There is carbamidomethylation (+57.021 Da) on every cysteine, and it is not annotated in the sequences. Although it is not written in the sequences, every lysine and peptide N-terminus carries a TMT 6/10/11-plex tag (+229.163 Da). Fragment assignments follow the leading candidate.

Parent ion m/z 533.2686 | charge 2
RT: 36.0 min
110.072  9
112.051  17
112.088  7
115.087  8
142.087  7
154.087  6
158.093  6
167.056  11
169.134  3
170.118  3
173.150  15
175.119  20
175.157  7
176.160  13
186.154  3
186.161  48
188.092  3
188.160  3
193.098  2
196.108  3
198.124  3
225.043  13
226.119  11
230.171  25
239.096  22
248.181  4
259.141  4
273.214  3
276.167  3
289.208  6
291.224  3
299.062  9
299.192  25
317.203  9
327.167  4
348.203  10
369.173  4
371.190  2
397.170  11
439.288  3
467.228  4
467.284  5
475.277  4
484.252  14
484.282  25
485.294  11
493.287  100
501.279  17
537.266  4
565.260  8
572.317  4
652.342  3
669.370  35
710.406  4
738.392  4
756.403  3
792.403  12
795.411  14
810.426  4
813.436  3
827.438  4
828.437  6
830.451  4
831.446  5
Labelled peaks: 175.12 [y1] | 276.17 [y2] | 501.28 [y4] | 572.32 [y5] | 669.37 [y6] | 397.17 [b1] | 565.26 [b3] | 158.09 [y1-NH3] | 259.14 [y2-NH3] | 484.25 [y4-NH3] | 652.34 [y6-NH3] | 467.28 [b3-H3PO4] | 369.17 [a1] | 537.27 [a3] | 484.28 [prec-H3PO4^2] | 327.17 [internal-PQT] | 112.09 [Imm-R-NH3] | 230.17 [tag ion]
Proposed sequence: S[Phospho]PAPQTR 99%
PTMs: phosphorylation on S1
Theoretical neutral mass: 1064.5219 Da
Intensity explained: 30%
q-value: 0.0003
Species: Mus musculus
Neutral mass: 1064.523 Da

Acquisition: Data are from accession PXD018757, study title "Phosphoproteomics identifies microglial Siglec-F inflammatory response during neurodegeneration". The sample analysed here came from Mus musculus. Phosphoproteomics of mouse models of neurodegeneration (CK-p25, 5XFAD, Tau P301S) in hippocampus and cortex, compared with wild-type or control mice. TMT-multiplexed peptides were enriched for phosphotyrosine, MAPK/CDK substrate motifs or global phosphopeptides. Sample conditions: method: TMT labelled, phosphopeptide enrichment, LC-MS/MS. enzyme=trypsin. Fragmentation type: HCD.